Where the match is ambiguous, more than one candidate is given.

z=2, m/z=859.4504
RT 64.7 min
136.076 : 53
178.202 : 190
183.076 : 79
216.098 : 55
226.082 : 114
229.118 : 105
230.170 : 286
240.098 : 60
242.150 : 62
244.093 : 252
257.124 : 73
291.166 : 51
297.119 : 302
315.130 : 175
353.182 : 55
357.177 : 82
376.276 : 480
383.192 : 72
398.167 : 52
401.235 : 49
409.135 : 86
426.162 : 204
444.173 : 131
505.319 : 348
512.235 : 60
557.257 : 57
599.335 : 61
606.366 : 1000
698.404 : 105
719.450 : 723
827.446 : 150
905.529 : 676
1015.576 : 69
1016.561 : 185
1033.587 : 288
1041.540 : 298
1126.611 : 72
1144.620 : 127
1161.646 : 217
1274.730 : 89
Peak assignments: {"376.276": "y1", "505.319": "y2", "606.366": "y3", "719.450": "y4", "905.529": "y5", "1033.587": "y6", "1161.646": "y7", "1274.730": "y8", "315.130": "b3", "444.173": "b4", "557.257": "b5", "1015.576": "y6-H2O", "1016.561": "y6-NH3", "1144.620": "y7-NH3", "183.076": "b2-H2O", "297.119": "b3-H2O", "426.162": "b4-H2O", "216.098": "int NE-CO", "226.082": "int NE-H2O", "242.150": "int LQ", "244.093": "int NE", "257.124": "int QQ", "357.177": "int NEL", "230.170": "whole tag"}
Proposed sequence: EANELQQWITEK[TMT6plex] - 0.98
PTMs: a TMT 6/10/11-plex tag on K12
Theoretical neutral mass: 1716.8886 Da
Explained intensity: 80%
From protein: Spectrin alpha chain, non-erythrocytic 1 (Sptan1, P16546)
Position in protein: 1099-1110
Order taken from the database: E1-N3

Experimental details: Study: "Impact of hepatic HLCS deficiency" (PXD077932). The origin of the sample is Mus musculus. Sample conditions: run type: fraction series; material: liver; genotype: Hlcs floxed; time: 24 h fasted; tmt mix: eGFP-injected control and iCre-injected Hlcs liver knockout; fraction: 19. Enzymatic digestion was performed using trypsin. Setup: Orbitrap Fusion Lumos, HCD.